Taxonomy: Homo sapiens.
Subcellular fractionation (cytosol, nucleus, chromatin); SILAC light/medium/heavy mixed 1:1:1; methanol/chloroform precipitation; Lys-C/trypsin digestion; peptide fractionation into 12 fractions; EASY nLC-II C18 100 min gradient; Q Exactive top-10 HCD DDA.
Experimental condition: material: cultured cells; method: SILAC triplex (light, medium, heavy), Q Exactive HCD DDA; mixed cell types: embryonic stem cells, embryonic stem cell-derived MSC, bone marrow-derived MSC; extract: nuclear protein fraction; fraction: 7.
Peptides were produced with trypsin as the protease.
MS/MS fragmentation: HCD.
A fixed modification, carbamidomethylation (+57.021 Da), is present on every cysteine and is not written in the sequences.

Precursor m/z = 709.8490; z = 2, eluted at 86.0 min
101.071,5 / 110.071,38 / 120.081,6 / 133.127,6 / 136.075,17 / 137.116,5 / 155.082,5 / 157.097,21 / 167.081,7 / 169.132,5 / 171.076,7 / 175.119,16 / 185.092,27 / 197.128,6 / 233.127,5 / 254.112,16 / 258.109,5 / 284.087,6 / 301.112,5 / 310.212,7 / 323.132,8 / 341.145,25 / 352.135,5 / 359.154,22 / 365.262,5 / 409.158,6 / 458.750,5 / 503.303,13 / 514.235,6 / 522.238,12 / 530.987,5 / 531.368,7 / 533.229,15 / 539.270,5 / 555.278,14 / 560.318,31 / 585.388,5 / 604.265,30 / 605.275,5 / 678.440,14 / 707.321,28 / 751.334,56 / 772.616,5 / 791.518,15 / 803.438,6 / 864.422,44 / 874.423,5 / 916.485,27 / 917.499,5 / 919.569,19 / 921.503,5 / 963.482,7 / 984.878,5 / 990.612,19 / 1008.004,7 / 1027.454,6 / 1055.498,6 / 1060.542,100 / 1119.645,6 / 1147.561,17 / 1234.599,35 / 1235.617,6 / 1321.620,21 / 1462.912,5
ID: PSSSPVIFAGGQ[Deamidated]DR [0.99]
Chemical formula: C61H95N17O22
Precursor error: -0.2 ppm
Explained intensity: 55%
Cleavages seen: 10 of 13
Species: Homo sapiens
Measured neutral mass: 1417.683 Da
Residues whose order the peaks leave open: G10-D13
Fragment annotation: immonium F (120.081) | a2 (157.097) | b2-H2O (167.081) | int(PV-CO) (169.132) | y1 (175.119) | b2 (185.092) | int(PV) (197.128) | b3-H2O (254.112) | int(PVI) (310.212) | b4-H2O (341.145) | b4 (359.154) | y5 (533.229) | b6 (555.278) | y6 (604.265) | y7 (751.334) | y8 (864.422) | y9 (963.482) | y10 (1060.542) | y11 (1147.561) | y12 (1234.599) | y13 (1321.620)